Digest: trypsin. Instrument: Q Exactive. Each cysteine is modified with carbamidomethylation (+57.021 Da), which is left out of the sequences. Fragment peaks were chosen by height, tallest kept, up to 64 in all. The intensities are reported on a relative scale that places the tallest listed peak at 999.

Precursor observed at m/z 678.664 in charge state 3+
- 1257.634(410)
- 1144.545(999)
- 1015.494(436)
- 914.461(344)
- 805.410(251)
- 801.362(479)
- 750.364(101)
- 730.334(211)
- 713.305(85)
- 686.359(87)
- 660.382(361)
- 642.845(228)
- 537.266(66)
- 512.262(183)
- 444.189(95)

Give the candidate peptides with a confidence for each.
GYWQELIETLAW[+31.9898]AHER [0.90]

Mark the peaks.
y4 at 512.262; y5 at 730.334; y6 at 801.362; y7 at 914.461; y8 at 1015.494; y9 at 1144.545; y10 at 1257.634; y12 2+ at 750.364; y5-NH3 at 713.305; y13-H2O 2+ at 805.410; int. WQE at 444.189

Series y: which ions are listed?
y4, y5, y6, y7, y8, y9, y10 and y12.

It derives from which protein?
Photosystem I P700 chlorophyll a apoprotein A2 (psaB, P56767), residues 669 to 684; it is shared, with other genes numbering 2.